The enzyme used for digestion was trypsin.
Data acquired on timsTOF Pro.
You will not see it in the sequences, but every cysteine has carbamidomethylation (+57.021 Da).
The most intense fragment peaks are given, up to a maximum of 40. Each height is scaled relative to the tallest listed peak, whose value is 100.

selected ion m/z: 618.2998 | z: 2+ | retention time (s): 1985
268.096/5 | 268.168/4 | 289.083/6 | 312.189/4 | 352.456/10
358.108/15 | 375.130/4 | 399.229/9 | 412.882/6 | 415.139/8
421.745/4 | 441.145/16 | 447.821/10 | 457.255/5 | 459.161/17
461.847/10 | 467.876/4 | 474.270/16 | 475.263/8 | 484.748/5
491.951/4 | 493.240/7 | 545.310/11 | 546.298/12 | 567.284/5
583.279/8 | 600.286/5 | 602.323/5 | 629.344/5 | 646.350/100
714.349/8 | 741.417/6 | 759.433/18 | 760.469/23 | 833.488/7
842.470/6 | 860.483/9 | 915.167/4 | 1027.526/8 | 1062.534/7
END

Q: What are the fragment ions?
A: 474.27 [y4]; 545.31 [y5]; 646.35 [y6]; 759.43 [y7]; 860.48 [y8]; 1062.53 [y10]; 289.08 [b2]; 399.23 [y3-H2O]; 741.42 [y7-H2O]; 842.47 [y8-H2O]; 421.75 [y8-H2O++]; 358.11 [b3-H2O]; 459.16 [b4-H2O]

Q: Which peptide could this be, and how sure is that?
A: (ac)-MDSTLTAGEIR (prob. 99%)

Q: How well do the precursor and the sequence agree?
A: Theoretical m/z = 618.3005, thus error = -1.1 ppm.

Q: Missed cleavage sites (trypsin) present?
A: The peptide contains none.

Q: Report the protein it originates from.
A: Alanyl-tRNA synthetase 1 (AARS1, A0AC11BXM3), residues 1 to 11 (not unique: other genes encoding it, 1).